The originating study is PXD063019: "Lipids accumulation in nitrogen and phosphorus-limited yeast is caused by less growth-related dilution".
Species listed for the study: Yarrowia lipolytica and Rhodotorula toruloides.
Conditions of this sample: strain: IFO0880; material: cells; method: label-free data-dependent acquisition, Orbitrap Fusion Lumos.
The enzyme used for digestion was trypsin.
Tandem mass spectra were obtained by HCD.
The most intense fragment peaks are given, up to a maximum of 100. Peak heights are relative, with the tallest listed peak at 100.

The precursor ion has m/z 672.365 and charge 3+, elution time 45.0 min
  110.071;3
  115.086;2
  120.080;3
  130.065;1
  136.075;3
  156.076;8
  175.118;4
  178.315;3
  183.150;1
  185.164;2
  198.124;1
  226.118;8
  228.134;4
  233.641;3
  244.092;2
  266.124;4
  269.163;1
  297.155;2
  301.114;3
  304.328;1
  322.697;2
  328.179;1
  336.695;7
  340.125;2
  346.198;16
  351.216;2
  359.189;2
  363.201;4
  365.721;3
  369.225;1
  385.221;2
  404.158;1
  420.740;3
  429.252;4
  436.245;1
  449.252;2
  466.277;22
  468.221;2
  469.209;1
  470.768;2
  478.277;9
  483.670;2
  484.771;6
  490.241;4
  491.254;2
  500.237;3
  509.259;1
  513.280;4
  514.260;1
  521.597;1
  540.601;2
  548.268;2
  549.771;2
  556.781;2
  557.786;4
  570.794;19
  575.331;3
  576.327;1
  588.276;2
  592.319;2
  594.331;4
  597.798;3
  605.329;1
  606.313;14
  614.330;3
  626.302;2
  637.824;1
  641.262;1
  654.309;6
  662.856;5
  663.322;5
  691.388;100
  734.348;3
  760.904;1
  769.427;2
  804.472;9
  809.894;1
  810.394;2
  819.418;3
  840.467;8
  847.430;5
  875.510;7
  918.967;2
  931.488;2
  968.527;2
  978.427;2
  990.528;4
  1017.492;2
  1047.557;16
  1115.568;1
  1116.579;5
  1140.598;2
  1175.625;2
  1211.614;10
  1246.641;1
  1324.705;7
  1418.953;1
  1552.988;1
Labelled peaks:
* 369.225 = y3
* 466.277 = y4
* 233.641 = y4++
* 594.331 = y5
* 691.388 = y6
* 346.198 = y6++
* 804.472 = y7
* 875.510 = y8
* 990.528 = y9
* 1047.557 = y10
* 1175.625 = y11
* 1246.641 = y12
* 478.277 = b4
* 575.331 = b5
* 336.695 = b6++
* 769.427 = b7
* 385.221 = b7++
* 840.467 = b8
* 420.740 = b8++
* 968.527 = b9
* 484.771 = b9++
* 513.280 = b10++
* 570.794 = b11++
* 1211.614 = b12
* 606.313 = b12++
* 1324.705 = b13
* 662.856 = b13++
* 351.216 = y3-H2O
* 449.252 = y4-NH3
* 760.904 = y15-NH3++
* 328.179 = b6-NH3++
* 597.798 = b12-NH3++
* 185.164 = a2
* 198.124 = int(QP-CO)
* 226.118 = int(QP)
* 244.092 = int(GDA)
* 266.124 = int(HQ)
* 297.155 = int(PAQ)
* 301.114 = int(QGD)
* 363.201 = int(PPPA)
* 576.327 = int(PQPPR)
* 110.071 = immonium H
Rank 1: IVHQPPPAQGDALPQPPRP
How sure: almost certain
Modifications: none; Monoisotopic mass: 2014.0748 Da; From protein: Proteophosphoglycan 5 (FGENESH: predicted gene_5.364, A0A0K3CDH1); Measured neutral mass: 2014.073 Da